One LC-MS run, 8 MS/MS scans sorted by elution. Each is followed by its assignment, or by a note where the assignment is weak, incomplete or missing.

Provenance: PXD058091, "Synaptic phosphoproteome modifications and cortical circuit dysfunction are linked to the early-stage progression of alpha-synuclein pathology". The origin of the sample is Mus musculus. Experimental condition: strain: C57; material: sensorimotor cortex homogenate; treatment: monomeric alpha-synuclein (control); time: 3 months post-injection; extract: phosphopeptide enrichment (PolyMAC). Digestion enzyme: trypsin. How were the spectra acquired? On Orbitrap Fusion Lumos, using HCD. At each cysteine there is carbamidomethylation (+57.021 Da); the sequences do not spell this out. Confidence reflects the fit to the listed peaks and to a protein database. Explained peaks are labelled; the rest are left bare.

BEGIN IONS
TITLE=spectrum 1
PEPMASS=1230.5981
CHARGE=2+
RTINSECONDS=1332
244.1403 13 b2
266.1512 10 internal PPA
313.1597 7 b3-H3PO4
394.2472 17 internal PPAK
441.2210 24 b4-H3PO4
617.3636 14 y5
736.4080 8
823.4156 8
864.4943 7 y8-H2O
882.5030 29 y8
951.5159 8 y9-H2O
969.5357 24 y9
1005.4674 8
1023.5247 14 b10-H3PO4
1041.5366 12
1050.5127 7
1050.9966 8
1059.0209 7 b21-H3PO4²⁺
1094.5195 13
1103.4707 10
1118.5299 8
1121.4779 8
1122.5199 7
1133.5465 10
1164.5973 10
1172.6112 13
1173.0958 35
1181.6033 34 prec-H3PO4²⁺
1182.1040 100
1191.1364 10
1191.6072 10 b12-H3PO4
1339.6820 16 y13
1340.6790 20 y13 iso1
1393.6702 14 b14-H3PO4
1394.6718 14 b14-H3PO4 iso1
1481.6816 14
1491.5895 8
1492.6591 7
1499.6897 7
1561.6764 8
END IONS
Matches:
  RSS[+79.9663]QPSPTTVPASDSPPAKQDVK (prob. 60%)
  RS[+79.9663]SQPSPTTVPASDSPPAKQDVK (prob. 20%)
  anything else (prob. 20%)
These differ only in where the modification sits.

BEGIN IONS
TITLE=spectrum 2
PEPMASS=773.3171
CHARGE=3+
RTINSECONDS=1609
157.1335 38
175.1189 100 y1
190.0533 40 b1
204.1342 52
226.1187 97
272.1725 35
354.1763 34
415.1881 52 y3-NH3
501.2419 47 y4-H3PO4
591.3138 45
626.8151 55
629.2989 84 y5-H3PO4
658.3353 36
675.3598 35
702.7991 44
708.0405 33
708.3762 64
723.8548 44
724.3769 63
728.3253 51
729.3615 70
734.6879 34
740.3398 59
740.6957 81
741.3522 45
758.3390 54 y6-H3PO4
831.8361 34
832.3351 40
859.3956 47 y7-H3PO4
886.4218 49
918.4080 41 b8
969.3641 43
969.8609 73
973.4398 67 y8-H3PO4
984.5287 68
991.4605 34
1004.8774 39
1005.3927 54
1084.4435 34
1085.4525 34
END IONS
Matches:
  [+42.0106]-M[+15.9949]KPAMETAAEENTEQS[+79.9663]QER (prob. 90%)

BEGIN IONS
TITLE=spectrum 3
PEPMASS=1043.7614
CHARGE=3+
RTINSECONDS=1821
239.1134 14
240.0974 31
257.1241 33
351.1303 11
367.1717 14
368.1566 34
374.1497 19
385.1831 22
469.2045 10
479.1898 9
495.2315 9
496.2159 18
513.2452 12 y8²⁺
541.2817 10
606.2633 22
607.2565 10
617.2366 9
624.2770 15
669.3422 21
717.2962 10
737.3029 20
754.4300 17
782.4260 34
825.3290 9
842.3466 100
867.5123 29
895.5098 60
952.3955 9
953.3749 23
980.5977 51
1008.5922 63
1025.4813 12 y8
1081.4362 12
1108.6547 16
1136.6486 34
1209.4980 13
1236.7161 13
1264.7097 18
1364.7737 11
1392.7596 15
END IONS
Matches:
  GLM[+15.9949]AGGRPEGQY[+79.9663]SEDEDTDTEEYREAK (prob. 30%)
  GLM[+15.9949]AGGRPEGQYS[+79.9663]EDEDTDTEEYREAK (prob. 20%)
  GLM[+15.9949]AGGRPEGQYSEDEDT[+79.9663]DTEEYREAK (prob. 5%)
  anything else (prob. 45%)
These differ only in where the modification sits.

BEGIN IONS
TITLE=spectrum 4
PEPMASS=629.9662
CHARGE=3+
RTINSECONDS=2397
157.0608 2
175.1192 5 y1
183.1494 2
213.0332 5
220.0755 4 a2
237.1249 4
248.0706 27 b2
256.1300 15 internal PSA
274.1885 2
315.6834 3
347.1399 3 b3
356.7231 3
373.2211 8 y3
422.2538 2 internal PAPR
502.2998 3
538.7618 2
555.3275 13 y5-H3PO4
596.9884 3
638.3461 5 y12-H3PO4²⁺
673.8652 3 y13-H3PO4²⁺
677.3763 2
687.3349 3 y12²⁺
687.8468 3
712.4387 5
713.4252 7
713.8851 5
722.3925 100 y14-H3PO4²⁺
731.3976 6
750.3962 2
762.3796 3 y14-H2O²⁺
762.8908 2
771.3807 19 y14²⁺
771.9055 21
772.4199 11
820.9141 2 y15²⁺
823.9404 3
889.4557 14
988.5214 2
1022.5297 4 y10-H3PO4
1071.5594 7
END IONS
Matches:
  SCVPAPRPSAPDLS[+79.9663]PTR (prob. 98%)

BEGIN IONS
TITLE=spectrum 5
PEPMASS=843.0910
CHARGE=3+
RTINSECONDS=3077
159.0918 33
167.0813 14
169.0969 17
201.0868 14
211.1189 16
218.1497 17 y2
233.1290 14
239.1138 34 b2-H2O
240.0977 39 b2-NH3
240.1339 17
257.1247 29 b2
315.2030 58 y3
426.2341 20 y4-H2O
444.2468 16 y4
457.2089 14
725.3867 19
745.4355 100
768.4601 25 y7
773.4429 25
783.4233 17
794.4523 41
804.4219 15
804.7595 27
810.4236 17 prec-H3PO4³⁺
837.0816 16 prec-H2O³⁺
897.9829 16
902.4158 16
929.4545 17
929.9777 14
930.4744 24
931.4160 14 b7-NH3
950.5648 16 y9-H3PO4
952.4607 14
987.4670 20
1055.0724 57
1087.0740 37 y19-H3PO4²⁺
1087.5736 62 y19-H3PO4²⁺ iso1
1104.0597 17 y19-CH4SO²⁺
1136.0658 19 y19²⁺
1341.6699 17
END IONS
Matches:
  QQPYQM[+15.9949]RPSLYALS[+79.9663]PVKEPAK (prob. 90%)

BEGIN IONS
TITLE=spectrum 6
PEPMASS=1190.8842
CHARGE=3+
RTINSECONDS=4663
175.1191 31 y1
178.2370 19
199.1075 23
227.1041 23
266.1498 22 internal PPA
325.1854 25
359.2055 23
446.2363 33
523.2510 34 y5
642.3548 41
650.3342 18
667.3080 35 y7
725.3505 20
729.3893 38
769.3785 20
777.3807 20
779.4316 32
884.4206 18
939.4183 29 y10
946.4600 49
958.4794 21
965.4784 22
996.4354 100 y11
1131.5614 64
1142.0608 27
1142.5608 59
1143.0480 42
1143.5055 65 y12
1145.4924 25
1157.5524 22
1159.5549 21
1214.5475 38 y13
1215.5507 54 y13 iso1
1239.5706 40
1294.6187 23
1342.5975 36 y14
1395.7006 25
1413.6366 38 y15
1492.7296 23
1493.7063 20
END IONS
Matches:
  S[+79.9663]LAPESVQTTPPAPSAQQTWAQAFGGSQGSSSSSR (prob. 30%)
  SLAPES[+79.9663]VQTTPPAPSAQQTWAQAFGGSQGSSSSSR (prob. 25%)
  SLAPESVQTT[+79.9663]PPAPSAQQTWAQAFGGSQGSSSSSR (prob. 20%)
  SLAPESVQT[+79.9663]TPPAPSAQQTWAQAFGGSQGSSSSSR (prob. 10%)
  anything else (prob. 15%)
These differ only in where the modification sits.

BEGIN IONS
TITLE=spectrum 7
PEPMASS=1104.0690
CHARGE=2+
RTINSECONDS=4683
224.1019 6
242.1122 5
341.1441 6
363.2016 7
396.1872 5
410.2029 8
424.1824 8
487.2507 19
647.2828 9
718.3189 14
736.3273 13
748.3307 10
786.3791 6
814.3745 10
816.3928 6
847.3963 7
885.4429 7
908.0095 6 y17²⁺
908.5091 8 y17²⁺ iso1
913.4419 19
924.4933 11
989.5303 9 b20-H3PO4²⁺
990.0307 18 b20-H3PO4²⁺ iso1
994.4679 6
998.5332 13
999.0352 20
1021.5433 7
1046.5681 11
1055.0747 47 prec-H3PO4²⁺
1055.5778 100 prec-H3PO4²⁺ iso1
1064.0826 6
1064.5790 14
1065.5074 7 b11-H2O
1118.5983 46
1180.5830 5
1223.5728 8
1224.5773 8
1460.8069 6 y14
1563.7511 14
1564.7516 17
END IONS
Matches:
  GPAS[+79.9663]PTRPAAPRPTEAPLLDL (prob. 55%)
  GPASPT[+79.9663]RPAAPRPTEAPLLDL (prob. 5%)
  anything else (prob. 40%)
These differ only in where the modification sits.

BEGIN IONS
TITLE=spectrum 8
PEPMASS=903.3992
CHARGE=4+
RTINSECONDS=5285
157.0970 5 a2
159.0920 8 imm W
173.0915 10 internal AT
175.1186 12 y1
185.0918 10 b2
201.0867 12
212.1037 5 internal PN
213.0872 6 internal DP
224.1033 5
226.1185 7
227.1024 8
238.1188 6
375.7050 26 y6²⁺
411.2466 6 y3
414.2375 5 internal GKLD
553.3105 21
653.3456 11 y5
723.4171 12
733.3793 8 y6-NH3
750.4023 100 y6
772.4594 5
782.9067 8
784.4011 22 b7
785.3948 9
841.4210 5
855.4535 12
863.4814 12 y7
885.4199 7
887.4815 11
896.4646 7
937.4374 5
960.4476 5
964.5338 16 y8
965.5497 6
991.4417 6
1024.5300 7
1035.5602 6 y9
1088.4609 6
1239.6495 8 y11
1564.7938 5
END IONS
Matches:
  SPWGKLDPYDS[+79.9663]S[+79.9663]EDDKEYVGFATLPNQVHR (prob. 30%)
  SPWGKLDPY[+79.9663]DSS[+79.9663]EDDKEYVGFATLPNQVHR (prob. 15%)
  SPWGKLDPY[+79.9663]DS[+79.9663]SEDDKEYVGFATLPNQVHR (prob. 15%)
  SPWGKLDPYDS[+79.9663]SEDDKEY[+79.9663]VGFATLPNQVHR (prob. 15%)
  anything else (prob. 25%)
These differ only in where the modification sits.